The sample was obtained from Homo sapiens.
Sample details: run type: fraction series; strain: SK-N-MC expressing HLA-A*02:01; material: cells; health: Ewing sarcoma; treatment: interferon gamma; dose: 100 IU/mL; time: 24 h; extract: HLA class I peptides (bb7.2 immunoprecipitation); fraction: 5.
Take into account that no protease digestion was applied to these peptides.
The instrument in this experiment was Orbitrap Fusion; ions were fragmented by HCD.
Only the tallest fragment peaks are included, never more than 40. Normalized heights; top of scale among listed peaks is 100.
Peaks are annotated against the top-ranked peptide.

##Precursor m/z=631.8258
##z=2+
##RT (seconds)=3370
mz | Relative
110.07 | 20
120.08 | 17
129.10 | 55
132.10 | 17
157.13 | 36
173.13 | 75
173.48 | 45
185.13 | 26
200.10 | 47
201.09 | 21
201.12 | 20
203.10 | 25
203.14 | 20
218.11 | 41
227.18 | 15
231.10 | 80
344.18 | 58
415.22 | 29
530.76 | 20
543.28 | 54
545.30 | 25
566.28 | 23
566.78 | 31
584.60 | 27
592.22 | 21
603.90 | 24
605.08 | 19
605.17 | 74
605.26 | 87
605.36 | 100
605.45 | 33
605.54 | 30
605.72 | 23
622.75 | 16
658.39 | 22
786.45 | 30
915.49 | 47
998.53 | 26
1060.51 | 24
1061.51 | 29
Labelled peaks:
m/z 132.10: y1
m/z 203.14: y2
m/z 545.30: y5
m/z 658.39: y6
m/z 786.45: y7
m/z 915.49: y8
m/z 201.12: b2
m/z 605.26: b5
m/z 1060.51: b9
m/z 530.76: b9 2+
m/z 566.28: b10 2+
m/z 185.13: y2-H2O
m/z 998.53: y9-CH4SO
m/z 173.13: a2
m/z 566.78: b10 2+ iso1
m/z 1061.51: b9 iso1
Proposed sequence: SLM[+15.9949]EQLRGEAL, 0.99
Elemental formula: C52H91N15O19S
Calculated mass: 1261.6336 Da
Intensity explained: 37%
Bonds covered: 7 of 10
Protein match: Glutamine--tRNA ligase (QARS1, P47897)
Taxon: Homo sapiens
Precursor neutral mass: 1261.637 Da